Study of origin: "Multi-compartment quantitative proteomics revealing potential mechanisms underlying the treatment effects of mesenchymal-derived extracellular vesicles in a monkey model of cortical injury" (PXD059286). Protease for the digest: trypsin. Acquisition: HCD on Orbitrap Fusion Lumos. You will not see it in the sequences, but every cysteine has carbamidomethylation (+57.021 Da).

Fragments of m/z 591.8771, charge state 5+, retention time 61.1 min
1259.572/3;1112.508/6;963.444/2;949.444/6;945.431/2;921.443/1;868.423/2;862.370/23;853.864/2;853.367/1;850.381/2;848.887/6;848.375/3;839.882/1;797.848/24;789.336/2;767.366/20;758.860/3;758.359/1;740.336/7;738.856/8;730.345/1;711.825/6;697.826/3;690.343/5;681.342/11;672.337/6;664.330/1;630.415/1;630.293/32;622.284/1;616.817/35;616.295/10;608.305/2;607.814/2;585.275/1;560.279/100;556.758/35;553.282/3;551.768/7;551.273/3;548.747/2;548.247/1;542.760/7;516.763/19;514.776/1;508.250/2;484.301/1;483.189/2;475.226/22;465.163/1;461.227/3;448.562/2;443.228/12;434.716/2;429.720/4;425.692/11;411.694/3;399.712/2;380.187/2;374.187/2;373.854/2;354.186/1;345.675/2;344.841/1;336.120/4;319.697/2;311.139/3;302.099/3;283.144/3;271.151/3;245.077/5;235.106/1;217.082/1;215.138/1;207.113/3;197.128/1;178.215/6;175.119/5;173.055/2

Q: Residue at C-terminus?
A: R = arginine.

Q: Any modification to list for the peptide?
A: Nope.

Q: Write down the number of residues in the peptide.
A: 24 residues in total.

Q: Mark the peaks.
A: 175.119 (y1 +R); 319.697 (y5^2); 399.712 (y6^2 +C); 443.228 (y7^2 +S); 516.763 (y8^2 +F); 344.841 (y8^3); 560.279 (y9^2 +S); 373.854 (y9^3); 616.817 (y10^2 +I); 681.342 (y11^2 +E); 738.856 (y12^2 +D); 767.366 (y13^2 +G); 271.151 (b2 +NR); 553.282 (b5 +PAN); 690.343 (b6 +H); 345.675 (b6^2); 850.381 (b7 +C); 425.692 (b7^2); 949.444 (b8 +V); 475.226 (b8^2); 1112.508 (b9 +Y); 556.758 (b9^2); 1259.572 (b10 +F); 630.293 (b10^2); 711.825 (b11^2 +Y); 740.336 (b12^2 +G); 797.848 (b13^2 +D); 862.370 (b14^2 +E); 484.301 (y4-NH3); 868.423 (y7-NH3); 434.716 (y7-NH3^2); 508.250 (y8-NH3^2); 551.273 (y9-H2O^2); 551.768 (y9-NH3^2); 607.814 (y10-H2O^2); 608.305 (y10-NH3^2); 730.345 (y12-NH3^2); 758.359 (y13-H2O^2); 758.860 (y13-NH3^2); 672.337 (b6-H2O); 548.247 (b9-NH3^2); 789.336 (b13-NH3^2); 853.367 (b14-H2O^2); 853.864 (b14-NH3^2); 921.443 (a8); 173.055 (internal GD); 207.113 (internal SF-CO); 217.082 (internal DE-CO); 235.106 (internal SF); 245.077 (internal DE); 283.144 (internal YF-CO); 302.099 (internal GDE); 311.139 (internal YF); 336.120 (internal YGD); 465.163 (internal YGDE); 483.189 (internal FYGD); 374.187 (y9^3 isotope)

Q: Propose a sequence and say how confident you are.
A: NRPANHCVYFYGDEISFSCHGIRR
Estimated confidence: high

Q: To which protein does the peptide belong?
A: C4b-binding protein alpha chain (EGK_01711, G7MEQ0), residues 454 to 477; number of other genes with the same peptide: 1.

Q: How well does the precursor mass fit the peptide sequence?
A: With a calculated m/z of 591.8763, the error comes to +1.3 ppm.

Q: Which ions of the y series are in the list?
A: y1, y5, y6, y7, y8, y9, y10, y11, y12 and y13.

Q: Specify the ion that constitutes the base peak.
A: m/z 560.279 is assigned as y9^2, that is, the last 9 residues (SFSCHGIRR), charge 2+.